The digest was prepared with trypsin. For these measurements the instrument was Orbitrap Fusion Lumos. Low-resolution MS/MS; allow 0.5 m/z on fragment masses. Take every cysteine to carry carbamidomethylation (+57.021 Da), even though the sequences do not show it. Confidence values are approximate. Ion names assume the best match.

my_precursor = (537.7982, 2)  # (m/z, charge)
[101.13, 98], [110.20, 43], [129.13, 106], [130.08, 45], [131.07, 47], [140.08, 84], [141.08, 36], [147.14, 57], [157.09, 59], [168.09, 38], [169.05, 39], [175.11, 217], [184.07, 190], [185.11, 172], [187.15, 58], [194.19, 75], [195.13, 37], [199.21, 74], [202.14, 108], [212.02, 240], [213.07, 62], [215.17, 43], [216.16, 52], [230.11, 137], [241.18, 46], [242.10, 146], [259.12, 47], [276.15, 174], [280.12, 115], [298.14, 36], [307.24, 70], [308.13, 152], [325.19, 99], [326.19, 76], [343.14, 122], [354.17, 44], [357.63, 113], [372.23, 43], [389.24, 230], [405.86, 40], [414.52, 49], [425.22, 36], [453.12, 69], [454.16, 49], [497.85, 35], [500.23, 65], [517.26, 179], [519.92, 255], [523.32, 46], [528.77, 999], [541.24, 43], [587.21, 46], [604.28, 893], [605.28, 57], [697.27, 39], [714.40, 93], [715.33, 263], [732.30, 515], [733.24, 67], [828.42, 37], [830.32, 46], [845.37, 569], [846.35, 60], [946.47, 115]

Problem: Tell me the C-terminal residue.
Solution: Arginine, written R.

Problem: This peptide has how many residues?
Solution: Residues: 9.

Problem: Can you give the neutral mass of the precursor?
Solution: 1073.582 Da, found by subtracting 1.00728 from the m/z and multiplying the difference by 2.

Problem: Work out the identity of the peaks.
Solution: 528.77 = precursor-H2O 2+; 604.28 = y5; 845.37 = y7; 732.30 = y6; 715.33 = y6-NH3; 212.02 = b2-H2O; 389.24 = y3; 175.11 = y1; 517.26 = y4; 276.15 = y2; 230.11 = b2; 343.14 = b3; 946.47 = y8; 357.63 = y6-H2O 2+; 202.14 = a2; 325.19 = b3-H2O; 101.13 = a1; 714.40 = y6-H2O; 453.12 = b4-H2O; 733.24 = y6 isotope; 500.23 = y4-NH3; 846.35 = y7 isotope; 157.09 = y1-H2O; 605.28 = y5 isotope; 587.21 = y5-NH3; 372.23 = y3-NH3; 541.24 = b5-NH3; 828.42 = y7-NH3

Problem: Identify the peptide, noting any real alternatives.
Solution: QTLQSQLTR, 99%

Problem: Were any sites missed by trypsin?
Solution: The peptide contains none.